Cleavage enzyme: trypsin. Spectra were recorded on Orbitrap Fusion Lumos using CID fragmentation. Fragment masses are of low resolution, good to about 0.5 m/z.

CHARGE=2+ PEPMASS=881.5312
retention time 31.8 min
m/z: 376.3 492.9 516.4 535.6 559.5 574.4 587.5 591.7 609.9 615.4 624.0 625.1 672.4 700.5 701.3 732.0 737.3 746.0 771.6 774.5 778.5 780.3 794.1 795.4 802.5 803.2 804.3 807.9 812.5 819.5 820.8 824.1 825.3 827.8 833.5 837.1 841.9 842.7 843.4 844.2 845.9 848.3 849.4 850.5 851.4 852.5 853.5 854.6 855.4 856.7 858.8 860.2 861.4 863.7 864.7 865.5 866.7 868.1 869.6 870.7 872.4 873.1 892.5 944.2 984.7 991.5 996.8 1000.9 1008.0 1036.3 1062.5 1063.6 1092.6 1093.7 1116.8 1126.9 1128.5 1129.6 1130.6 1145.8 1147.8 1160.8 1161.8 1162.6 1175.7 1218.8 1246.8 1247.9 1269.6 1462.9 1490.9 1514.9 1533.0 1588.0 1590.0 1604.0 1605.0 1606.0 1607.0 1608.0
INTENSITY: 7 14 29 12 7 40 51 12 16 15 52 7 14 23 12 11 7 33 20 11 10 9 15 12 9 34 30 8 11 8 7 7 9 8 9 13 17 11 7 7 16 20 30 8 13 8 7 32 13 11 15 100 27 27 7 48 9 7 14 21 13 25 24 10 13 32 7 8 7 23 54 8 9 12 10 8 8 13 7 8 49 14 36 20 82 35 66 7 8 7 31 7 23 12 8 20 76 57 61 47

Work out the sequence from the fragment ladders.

The 2+ precursor ion, m/z 881.5312, has neutral mass 1761.048 Da.

y series, read from the C-terminus, starting from water plus a proton (19.018):
y ion 516.4: +497.4 = a gap of unknown composition
y ion 615.4: +99.0 = V
y ion 778.5: +163.1 = possibly Y
y ion 892.5: +114.0 = N
y ion 991.5: +99.0 = V
y ion 1062.5: +71.0 = A
y ion 1175.7: +113.2 = L/I
Last y ion to whole peptide (MH+): 586.4 = K(+229.16) with the terminal +229.16

In the b series, reading runs from the N-terminus and begins at a proton (1.007):
b1 587.5: +586.5 = K(+229.16) with the terminal +229.16
b2 700.5: +113.0 = L/I
b3 771.6: +71.1 = A
b4 870.7: +99.1 = V
b5 984.7: +114.0 = N
b6 1147.8: +163.1 = possibly Y
b7 1246.8: +99.0 = V
b9 1490.9: +244.1 = a gap that could be D + E, or F + P, or L/I + M, or M(+15.99) + P
b10 1588.0: +97.1 = P
Last b -> MH+ - H2O (whole peptide): 156.0 = R

So far the sequence reads [+229.1629]-K[+229.1629]LAVN[163.1]V[244.1]PR, with masses in place of the unread parts. Any L could be I.

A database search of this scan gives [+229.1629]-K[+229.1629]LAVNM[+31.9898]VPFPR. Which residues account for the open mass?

Gap 163.1 -> M[+31.9898] (163.030)
Gap 244.1 -> PF (244.121)
Peptide mass: 1761.038 Da (calculated).

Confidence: 90%
Assignments: y10 = 1175.7, b7 = 1246.8, y9 = 1062.5, b7²⁺ = 624.0, b1 = 587.5, b6 = 1147.8, b6²⁺ = 574.4, b9²⁺ = 746.0, y8 = 991.5, b9 = 1490.9, y4 = 516.4, y7 = 892.5, b2 = 700.5, b4 = 870.7, b3 = 771.6, y5 = 615.4, b8²⁺ or a2 = 672.4, b6-H2O = 1129.6, b5 = 984.7, prec-H2O²⁺ = 872.4, b2 M+1 = 701.3, b10 = 1588.0, y6 = 778.5, y9 M+1 = 1063.6, a1 = 559.5, b7 M+1 = 1247.9, a9 = 1462.9